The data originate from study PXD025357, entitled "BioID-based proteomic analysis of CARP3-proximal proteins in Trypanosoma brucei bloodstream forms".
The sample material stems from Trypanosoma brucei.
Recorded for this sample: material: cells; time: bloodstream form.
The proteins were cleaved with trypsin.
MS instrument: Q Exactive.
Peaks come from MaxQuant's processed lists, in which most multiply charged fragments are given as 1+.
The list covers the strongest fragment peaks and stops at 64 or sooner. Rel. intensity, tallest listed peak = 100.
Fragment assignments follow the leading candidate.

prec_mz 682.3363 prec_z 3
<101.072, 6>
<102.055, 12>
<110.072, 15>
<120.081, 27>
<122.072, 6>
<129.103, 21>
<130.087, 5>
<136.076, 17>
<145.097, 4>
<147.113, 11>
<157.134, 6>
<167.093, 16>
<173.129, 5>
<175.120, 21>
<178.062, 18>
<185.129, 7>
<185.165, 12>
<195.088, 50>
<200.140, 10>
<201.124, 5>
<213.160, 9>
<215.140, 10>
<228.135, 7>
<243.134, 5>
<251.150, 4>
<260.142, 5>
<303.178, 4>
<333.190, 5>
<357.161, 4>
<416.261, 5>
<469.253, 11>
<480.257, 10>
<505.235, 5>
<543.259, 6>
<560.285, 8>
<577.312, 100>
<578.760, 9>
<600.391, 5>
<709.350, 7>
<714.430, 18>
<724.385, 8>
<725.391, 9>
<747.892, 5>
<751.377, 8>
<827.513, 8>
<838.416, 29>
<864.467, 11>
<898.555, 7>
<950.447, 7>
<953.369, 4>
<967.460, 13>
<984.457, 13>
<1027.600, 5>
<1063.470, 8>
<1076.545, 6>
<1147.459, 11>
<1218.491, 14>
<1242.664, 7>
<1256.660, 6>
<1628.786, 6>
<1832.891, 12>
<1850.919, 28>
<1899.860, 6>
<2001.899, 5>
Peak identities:
m/z 195.088: b2+
m/z 1850.919: y16+
m/z 175.120: y1+
m/z 714.430: y6+
m/z 167.093: a2+
m/z 110.072: immonium H
m/z 1218.491: b11+
m/z 102.055: immonium E
m/z 1832.891: y16-H2O+
m/z 1147.459: b10+
m/z 827.513: y7+
m/z 1242.664: y11+
m/z 898.555: y8+
m/z 101.072: immonium Q
m/z 600.391: y5+
m/z 416.261: y3+
m/z 1027.600: y9+
m/z 747.892: y13++
m/z 303.178: y2+
m/z 357.161: int(PMQ)
Candidate: GHPMQHDSQEALNALLQR (confidence 99%)
Theoretical neutral mass: 2043.9909 Da | Precursor error: -1.8 ppm | Share of listed intensity explained: 34% | Bond coverage: 11 of 17 | Organism: Trypanosoma brucei | Observed mass: 2043.987 Da